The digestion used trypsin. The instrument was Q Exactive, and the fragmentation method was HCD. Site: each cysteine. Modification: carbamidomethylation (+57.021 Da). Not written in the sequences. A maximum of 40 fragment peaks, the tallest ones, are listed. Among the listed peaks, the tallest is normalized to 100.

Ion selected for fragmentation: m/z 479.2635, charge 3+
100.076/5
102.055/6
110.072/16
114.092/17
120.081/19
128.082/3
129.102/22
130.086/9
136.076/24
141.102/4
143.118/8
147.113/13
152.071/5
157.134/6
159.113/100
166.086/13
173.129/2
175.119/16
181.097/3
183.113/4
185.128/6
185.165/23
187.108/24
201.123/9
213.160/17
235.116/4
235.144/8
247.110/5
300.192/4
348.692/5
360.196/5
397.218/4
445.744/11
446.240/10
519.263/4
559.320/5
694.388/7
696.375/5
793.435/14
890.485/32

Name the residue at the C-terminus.
Arginine, i.e. R.

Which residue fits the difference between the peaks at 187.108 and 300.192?
Spacing 113.084 -> leucine or isoleucine (L/I), residue mass 113.084.

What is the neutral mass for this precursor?
It is 1434.769 Da, since (m/z − 1.00728) × 3 gives that value.

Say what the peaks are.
[(102.055, "imm E"), (110.072, "imm H"), (157.134, "int IA-CO"), (159.113, "a2"), (175.119, "y1"), (185.128, "int IA"), (185.165, "int VL-CO"), (187.108, "b2"), (213.160, "int VL"), (247.110, "int VM(+15.99)"), (300.192, "b3"), (348.692, "y6++"), (360.196, "int LVM(+15.99)"), (397.218, "y7++"), (445.744, "y8++"), (446.240, "y4"), (519.263, "y9++"), (559.320, "y5"), (696.375, "y6"), (793.435, "y7"), (890.485, "y8")]

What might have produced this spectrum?
- SVLVM(+15.99)PPHIAAER [high, 99%]

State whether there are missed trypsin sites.
Missed sites: 0.